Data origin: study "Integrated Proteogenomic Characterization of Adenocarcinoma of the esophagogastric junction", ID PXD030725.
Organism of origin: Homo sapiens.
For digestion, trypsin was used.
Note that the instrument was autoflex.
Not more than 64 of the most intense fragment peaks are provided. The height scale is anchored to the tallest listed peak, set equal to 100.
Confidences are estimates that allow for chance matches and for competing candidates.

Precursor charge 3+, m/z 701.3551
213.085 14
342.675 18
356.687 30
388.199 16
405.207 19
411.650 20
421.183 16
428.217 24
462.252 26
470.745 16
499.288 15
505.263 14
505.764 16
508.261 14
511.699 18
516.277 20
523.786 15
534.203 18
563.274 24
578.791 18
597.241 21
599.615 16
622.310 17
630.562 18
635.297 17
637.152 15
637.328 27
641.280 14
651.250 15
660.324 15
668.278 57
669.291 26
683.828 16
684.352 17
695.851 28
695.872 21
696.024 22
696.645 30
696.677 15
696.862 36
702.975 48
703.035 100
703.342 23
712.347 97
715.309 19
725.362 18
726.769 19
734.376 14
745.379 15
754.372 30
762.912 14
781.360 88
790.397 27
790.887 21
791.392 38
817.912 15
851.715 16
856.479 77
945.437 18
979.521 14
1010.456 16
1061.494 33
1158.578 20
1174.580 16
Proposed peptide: SRPSFHPLSDELVNYVNK
Match confidence: probable, 90%
Alternatives: none
Modified residues: none
Theoretical neutral mass: 2101.0593 Da
Error: -7.5 ppm
Share of listed intensity explained: 20%
Cleavages seen: 7 of 17
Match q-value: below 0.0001
Protein: Cathepsin B (CTSB, P07858)
Position in protein: 19-36
Neutral mass: 2101.043 Da
Residues whose order the peaks leave open: S1-S4, F5-H6, L8-S9, D10-L12, Y15-K18
Identified fragments: 712.347 b6, 791.392 b7-H2O, 637.328 y5, 790.397 b14^2, 428.217 b4, 695.872 y12^2, 405.207 b7^2, 684.352 a6, 683.828 b12^2, 505.764 b9^2+i, 505.263 b9^2
Looks chimeric with: HIDC(cam)AAIYGNEPEIGEALK, charge 3, m/z 700.67; its peaks: 597.241 b5, 668.278 b6, 781.360 b7, 856.479 y8